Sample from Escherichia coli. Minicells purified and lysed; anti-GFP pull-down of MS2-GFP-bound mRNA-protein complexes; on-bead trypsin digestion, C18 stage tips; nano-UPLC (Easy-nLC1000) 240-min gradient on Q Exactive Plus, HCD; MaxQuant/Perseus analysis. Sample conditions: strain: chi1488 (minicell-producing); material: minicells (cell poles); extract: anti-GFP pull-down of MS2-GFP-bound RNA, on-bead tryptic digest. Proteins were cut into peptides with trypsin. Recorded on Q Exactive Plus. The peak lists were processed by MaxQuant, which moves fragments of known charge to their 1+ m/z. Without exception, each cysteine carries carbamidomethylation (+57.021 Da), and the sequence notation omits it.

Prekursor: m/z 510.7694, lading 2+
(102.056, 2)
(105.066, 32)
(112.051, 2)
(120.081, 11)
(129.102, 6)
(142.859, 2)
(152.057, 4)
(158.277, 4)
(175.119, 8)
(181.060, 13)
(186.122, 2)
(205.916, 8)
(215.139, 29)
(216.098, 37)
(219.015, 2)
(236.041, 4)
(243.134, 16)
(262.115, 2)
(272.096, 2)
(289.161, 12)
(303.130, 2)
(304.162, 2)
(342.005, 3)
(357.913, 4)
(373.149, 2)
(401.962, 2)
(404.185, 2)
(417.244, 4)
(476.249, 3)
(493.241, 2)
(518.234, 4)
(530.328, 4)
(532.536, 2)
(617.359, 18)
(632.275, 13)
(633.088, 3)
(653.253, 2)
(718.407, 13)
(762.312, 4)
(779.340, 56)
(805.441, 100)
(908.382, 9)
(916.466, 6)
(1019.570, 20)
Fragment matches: y1 (175.119), y2 (304.162), y3 (417.244), y4 (530.328), y5 (617.359), y6 (718.407), y7 (805.441), b2 (216.098), b3 (303.130), y8-NH3 (916.466), int. IE-CO (215.139), int. IE (243.134), imm(E) (102.056)
Sequence: SQSTSLIER
Confidence: 0.99
Alternative assignments: -
Chemical formula: C41H73N13O17
Calculated monoisotopic mass: 1019.5247 Da
Matched intensity: 50%
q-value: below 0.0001
Taxon: Escherichia coli
Precursor neutral mass: 1019.524 Da